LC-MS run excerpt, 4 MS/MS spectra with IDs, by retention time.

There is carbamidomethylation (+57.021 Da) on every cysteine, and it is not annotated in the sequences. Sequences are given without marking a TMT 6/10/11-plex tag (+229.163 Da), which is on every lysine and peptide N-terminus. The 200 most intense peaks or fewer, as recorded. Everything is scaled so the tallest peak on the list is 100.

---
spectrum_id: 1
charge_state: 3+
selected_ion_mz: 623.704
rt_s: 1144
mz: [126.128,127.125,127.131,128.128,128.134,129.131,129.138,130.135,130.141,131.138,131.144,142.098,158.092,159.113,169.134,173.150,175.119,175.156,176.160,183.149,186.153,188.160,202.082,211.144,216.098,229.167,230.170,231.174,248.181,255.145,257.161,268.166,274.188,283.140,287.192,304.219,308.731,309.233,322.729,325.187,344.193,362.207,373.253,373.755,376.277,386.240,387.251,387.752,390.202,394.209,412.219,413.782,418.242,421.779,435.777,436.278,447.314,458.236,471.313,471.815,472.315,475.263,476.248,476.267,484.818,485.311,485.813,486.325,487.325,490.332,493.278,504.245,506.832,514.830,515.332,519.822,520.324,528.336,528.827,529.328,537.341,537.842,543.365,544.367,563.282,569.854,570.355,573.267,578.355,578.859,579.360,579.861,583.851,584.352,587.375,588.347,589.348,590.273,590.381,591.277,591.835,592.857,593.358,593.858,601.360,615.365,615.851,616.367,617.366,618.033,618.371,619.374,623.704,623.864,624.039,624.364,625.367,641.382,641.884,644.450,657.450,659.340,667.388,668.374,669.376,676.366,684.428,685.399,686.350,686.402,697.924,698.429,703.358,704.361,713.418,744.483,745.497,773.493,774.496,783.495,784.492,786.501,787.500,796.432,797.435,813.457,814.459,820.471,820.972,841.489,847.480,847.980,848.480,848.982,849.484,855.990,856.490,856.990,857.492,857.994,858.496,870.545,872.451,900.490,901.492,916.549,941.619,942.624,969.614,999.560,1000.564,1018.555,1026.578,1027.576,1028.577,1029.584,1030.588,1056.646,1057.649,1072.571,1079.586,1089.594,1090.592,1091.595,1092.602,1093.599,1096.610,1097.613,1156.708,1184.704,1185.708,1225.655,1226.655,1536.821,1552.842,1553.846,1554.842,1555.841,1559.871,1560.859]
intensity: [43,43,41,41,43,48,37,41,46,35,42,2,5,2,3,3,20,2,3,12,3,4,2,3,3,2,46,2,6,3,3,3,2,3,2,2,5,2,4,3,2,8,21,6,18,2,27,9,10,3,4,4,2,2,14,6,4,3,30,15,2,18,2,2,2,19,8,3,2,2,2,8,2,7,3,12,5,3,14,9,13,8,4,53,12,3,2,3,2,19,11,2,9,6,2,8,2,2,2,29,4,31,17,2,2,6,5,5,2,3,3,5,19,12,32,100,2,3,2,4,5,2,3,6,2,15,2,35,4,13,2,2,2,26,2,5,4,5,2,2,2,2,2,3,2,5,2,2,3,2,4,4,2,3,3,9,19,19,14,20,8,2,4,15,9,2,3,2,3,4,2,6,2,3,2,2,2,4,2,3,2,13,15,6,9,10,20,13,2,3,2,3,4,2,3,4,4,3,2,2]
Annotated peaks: [(175.119, "y1"), (274.188, "y2"), (418.242, "y4"), (475.263, "y5"), (588.347, "y6"), (685.399, "y7"), (813.457, "y8"), (900.490, "y9"), (999.560, "y10"), (1096.610, "y11"), (1225.655, "y12"), (287.192, "b1"), (644.450, "b2"), (322.729, "b2^2"), (773.493, "b3"), (387.251, "b3^2"), (870.545, "b4"), (435.777, "b4^2"), (969.614, "b5"), (485.311, "b5^2"), (1056.646, "b6"), (528.827, "b6^2"), (1184.704, "b7"), (592.857, "b7^2"), (641.382, "b8^2"), (697.924, "b9^2"), (158.092, "y1-NH3"), (257.161, "y2-NH3"), (344.193, "y3-NH3"), (458.236, "y5-NH3"), (667.388, "y7-H2O"), (668.374, "y7-NH3"), (796.432, "y8-NH3"), (1079.586, "y11-NH3"), (519.822, "b6-H2O^2"), (583.851, "b7-H2O^2"), (745.497, "a3"), (941.619, "a5"), (1156.708, "a7"), (618.033, "p-NH3^3"), (623.704, "p^3"), (202.082, "internal GGS"), (268.166, "internal PIG"), (325.187, "internal PIGG"), (412.219, "internal PVSQ"), (230.170, "cleaved tag"), (126.128, "reporter ion"), (127.125, "reporter ion"), (127.131, "reporter ion"), (128.128, "reporter ion"), (128.134, "reporter ion"), (129.131, "reporter ion"), (129.138, "reporter ion"), (130.135, "reporter ion"), (130.141, "reporter ion"), (131.138, "reporter ion"), (131.144, "reporter ion"), (231.174, "cleaved tag 13C"), (387.752, "b3^2 13C"), (436.278, "b4^2 13C"), (476.267, "y5 13C"), (485.813, "b5^2 13C"), (520.324, "b6-H2O^2 13C"), (529.328, "b6^2 13C"), (584.352, "b7-H2O^2 13C"), (589.348, "y6 13C"), (593.358, "b7^2 13C"), (593.858, "b7^2 13C2"), (618.371, "p-NH3^3 13C"), (624.039, "p^3 13C"), (641.884, "b8^2 13C"), (669.376, "y7-NH3 13C"), (686.402, "y7 13C"), (698.429, "b9^2 13C"), (774.496, "b3 13C"), (797.435, "y8-NH3 13C"), (814.459, "y8 13C"), (901.492, "y9 13C"), (942.624, "a5 13C"), (1000.564, "y10 13C"), (1057.649, "b6 13C"), (1097.613, "y11 13C"), (1185.708, "b7 13C"), (1226.655, "y12 13C")]
ID: GKEPVSQPIGGSVR
Confidence: very high, 99%
Elemental formula: C76[13C]8H143N21[15N]2O24
Apparently also in the isolation window: CNSLPAK, 2+, precursor 624.36. Ions: y1 376.277, y2 447.314, b2 504.245, y3 544.367, b3 591.277, y4 657.450, b4 704.361, y5 744.483, b6 872.451

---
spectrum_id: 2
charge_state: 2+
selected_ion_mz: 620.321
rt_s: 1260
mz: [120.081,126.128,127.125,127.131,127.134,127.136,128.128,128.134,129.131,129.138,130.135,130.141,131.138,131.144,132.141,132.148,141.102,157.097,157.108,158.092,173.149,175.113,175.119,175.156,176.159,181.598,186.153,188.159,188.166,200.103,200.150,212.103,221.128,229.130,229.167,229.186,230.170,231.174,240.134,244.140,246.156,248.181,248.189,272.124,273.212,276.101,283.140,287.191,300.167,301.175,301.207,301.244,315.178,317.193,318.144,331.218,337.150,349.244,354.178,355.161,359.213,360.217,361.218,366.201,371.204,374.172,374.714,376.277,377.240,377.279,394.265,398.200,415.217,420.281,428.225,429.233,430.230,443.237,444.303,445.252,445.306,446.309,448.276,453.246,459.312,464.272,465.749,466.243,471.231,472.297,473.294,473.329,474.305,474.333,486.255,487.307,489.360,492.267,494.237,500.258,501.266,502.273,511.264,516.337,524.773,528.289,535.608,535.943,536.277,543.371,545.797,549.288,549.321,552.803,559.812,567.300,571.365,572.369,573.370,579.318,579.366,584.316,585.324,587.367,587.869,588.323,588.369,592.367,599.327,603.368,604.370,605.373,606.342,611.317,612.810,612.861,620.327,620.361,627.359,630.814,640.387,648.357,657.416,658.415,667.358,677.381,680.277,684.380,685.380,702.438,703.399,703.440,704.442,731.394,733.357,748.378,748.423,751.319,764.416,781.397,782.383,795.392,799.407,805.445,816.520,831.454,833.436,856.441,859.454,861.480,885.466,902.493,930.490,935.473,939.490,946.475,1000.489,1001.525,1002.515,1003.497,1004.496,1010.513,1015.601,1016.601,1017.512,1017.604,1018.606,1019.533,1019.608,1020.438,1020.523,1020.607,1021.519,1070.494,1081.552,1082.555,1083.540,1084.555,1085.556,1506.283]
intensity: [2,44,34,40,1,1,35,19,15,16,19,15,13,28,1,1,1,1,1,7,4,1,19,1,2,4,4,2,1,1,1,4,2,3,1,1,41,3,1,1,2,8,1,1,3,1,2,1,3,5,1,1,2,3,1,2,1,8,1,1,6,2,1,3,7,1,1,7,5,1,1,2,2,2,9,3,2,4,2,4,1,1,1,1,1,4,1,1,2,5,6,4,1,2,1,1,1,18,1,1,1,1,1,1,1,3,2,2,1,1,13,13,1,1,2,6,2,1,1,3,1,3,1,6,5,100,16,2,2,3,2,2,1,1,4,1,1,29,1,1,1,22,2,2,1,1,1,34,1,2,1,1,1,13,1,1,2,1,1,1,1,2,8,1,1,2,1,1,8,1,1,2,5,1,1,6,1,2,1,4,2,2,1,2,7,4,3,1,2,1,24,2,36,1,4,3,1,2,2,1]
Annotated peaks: [(175.119, "y1"), (246.156, "y2"), (317.193, "y3"), (445.252, "y4"), (748.378, "y7"), (377.240, "b1"), (492.267, "b2"), (549.288, "b3"), (648.357, "b4"), (795.392, "b5"), (157.108, "y1-H2O"), (158.092, "y1-NH3"), (229.130, "y2-NH3"), (300.167, "y3-NH3"), (428.225, "y4-NH3"), (528.289, "y5-CH4SO"), (627.359, "y6-CH4SO"), (684.380, "y7-CH4SO"), (799.407, "y8-CH4SO"), (731.394, "b5-CH4SO"), (859.454, "b6-CH4SO"), (930.490, "b7-CH4SO"), (1001.525, "b8-CH4SO"), (349.244, "a1"), (464.272, "a2"), (620.361, "a4"), (588.323, "p-CH4SO^2"), (611.317, "p-H2O^2"), (620.327, "p^2"), (120.081, "F immonium"), (230.170, "cleaved tag"), (126.128, "reporter ion"), (127.125, "reporter ion"), (127.131, "reporter ion"), (127.134, "reporter ion"), (127.136, "reporter ion"), (128.128, "reporter ion"), (128.134, "reporter ion"), (129.131, "reporter ion"), (129.138, "reporter ion"), (130.135, "reporter ion"), (130.141, "reporter ion"), (131.138, "reporter ion"), (131.144, "reporter ion"), (132.141, "reporter ion 13C"), (132.148, "reporter ion 13C"), (231.174, "cleaved tag 13C"), (685.380, "y7-CH4SO 13C")]
ID: FDGVM[+15.9949]QAAR
Confidence: very high, 99%
Elemental formula: C50[13C]4H87N14[15N]O16S

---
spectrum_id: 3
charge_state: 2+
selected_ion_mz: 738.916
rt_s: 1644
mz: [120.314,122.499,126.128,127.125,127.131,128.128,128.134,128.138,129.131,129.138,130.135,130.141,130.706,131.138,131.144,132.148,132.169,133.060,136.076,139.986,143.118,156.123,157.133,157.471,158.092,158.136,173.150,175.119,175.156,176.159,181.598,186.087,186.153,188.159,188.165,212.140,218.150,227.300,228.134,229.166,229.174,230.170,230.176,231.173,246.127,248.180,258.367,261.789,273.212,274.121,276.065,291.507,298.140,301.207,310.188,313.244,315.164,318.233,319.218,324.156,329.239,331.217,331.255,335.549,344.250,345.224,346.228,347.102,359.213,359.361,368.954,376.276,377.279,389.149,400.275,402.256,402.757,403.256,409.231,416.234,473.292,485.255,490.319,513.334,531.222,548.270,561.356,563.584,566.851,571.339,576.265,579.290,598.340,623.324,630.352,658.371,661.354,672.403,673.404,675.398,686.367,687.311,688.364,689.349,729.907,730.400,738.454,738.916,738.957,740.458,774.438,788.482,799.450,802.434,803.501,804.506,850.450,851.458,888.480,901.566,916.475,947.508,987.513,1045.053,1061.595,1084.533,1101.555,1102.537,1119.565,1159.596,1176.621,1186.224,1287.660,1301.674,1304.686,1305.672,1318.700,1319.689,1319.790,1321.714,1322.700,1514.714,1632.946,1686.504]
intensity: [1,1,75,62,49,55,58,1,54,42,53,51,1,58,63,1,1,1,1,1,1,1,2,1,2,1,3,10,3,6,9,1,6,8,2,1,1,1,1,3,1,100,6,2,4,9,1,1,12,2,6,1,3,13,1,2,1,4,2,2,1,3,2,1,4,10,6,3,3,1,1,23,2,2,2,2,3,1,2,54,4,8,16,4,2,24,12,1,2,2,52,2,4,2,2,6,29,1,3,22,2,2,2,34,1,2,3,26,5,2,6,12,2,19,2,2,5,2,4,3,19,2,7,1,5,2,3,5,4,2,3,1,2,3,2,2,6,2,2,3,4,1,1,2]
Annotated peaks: [(376.276, "y1"), (490.319, "y2"), (561.356, "y3"), (675.398, "y4"), (788.482, "y5"), (901.566, "y6"), (1061.595, "y7"), (1176.621, "y8"), (301.207, "b1"), (416.234, "b2"), (576.265, "b3"), (689.349, "b4"), (802.434, "b5"), (916.475, "b6"), (987.513, "b7"), (1101.555, "b8"), (473.292, "y2-NH3"), (658.371, "y4-NH3"), (1159.596, "y8-NH3"), (1084.533, "b8-NH3"), (273.212, "a1"), (548.270, "a3"), (661.354, "a4"), (774.438, "a5"), (888.480, "a6"), (729.907, "p-H2O^2"), (730.400, "p-NH3^2"), (738.916, "p^2"), (158.092, "internal NA-CO"), (186.087, "internal NA"), (228.134, "internal IN"), (246.127, "internal CI-CO"), (274.121, "internal CI"), (276.065, "internal DC"), (389.149, "internal DCI"), (230.170, "cleaved tag"), (126.128, "reporter ion"), (127.125, "reporter ion"), (127.131, "reporter ion"), (128.128, "reporter ion"), (128.134, "reporter ion"), (128.138, "reporter ion"), (129.131, "reporter ion"), (129.138, "reporter ion"), (130.135, "reporter ion"), (130.141, "reporter ion"), (131.138, "reporter ion"), (131.144, "reporter ion"), (132.148, "reporter ion 13C"), (231.173, "cleaved tag 13C"), (377.279, "y1 13C")]
ID: ADCIINANK
Confidence: very high, 99%
Elemental formula: C57[13C]8H111N15[15N]2O19S

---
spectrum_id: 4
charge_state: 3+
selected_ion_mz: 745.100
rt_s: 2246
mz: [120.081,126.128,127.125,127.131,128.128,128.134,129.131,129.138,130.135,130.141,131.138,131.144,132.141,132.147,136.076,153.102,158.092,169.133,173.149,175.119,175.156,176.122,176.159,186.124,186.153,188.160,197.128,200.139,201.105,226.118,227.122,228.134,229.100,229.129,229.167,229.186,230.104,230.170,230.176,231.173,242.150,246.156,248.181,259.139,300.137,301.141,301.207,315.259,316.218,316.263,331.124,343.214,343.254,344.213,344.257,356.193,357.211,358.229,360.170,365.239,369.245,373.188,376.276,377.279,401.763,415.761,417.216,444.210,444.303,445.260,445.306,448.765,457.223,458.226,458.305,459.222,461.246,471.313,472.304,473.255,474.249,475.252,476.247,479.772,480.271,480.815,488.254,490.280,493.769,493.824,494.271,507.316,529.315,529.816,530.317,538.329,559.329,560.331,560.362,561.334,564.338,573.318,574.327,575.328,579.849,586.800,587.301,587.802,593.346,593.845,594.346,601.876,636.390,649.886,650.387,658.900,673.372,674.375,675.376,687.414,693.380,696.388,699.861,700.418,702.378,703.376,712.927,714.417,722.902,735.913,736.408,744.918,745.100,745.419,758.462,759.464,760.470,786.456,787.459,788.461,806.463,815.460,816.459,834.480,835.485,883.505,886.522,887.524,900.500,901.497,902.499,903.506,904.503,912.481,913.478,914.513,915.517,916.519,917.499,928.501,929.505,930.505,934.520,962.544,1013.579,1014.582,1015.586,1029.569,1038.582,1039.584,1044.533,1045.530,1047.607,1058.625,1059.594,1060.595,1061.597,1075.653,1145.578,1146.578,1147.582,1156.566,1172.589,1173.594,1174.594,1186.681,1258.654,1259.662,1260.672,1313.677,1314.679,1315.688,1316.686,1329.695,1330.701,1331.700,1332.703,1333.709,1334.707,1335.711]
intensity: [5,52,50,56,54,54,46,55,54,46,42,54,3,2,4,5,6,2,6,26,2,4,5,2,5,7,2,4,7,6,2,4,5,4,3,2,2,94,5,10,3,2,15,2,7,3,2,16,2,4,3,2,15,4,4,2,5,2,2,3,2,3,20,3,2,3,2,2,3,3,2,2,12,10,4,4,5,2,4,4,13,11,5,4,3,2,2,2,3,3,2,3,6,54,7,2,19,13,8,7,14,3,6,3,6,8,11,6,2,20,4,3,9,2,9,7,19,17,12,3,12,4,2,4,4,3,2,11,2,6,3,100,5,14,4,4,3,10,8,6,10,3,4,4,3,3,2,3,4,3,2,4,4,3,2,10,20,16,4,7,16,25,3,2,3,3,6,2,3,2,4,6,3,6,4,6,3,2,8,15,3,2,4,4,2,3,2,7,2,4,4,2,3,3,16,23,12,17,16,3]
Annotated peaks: [(376.276, "y1"), (507.316, "y2"), (564.338, "y3"), (693.380, "y4"), (806.463, "y5"), (934.520, "y6"), (1047.607, "y7"), (344.213, "b1"), (473.255, "b2"), (415.761, "b3^2"), (472.304, "b4^2"), (1058.625, "b5"), (529.816, "b5^2"), (1186.681, "b6"), (593.845, "b6^2"), (650.387, "b7^2"), (714.417, "b8^2"), (929.505, "b12^2"), (917.499, "y6-NH3"), (316.218, "a1"), (445.260, "a2"), (745.100, "p^3"), (230.170, "cleaved tag"), (126.128, "reporter ion"), (127.125, "reporter ion"), (127.131, "reporter ion"), (128.128, "reporter ion"), (128.134, "reporter ion"), (129.131, "reporter ion"), (129.138, "reporter ion"), (130.135, "reporter ion"), (130.141, "reporter ion"), (131.138, "reporter ion"), (131.144, "reporter ion"), (132.141, "reporter ion 13C"), (132.147, "reporter ion 13C"), (231.173, "cleaved tag 13C"), (377.279, "y1 13C"), (530.317, "b5^2 13C"), (594.346, "b6^2 13C")]
ID: NEKLDQLQLEGMK
Confidence: very high, 99%
Elemental formula: C89[13C]12H172N21[15N]3O29S
Apparently also in the isolation window: LTDNIQVPMAR, 2+, precursor 743.92. Ions: y1 175.119, y2 246.156, b2 444.303, y4 474.249, b3 559.329, y5 573.318, b4 673.372, b5 786.456, b6 914.513, y8 928.501, b7 1013.579

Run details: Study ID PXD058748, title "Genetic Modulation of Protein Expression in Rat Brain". Sample species: Rattus norvegicus. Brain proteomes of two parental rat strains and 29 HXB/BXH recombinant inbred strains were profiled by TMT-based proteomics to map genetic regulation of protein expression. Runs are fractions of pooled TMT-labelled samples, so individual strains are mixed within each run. Conditions of this sample: material: whole brain. Proteins were cut into peptides with trypsin. Mass spectrometer Orbitrap Fusion, fragmentation HCD.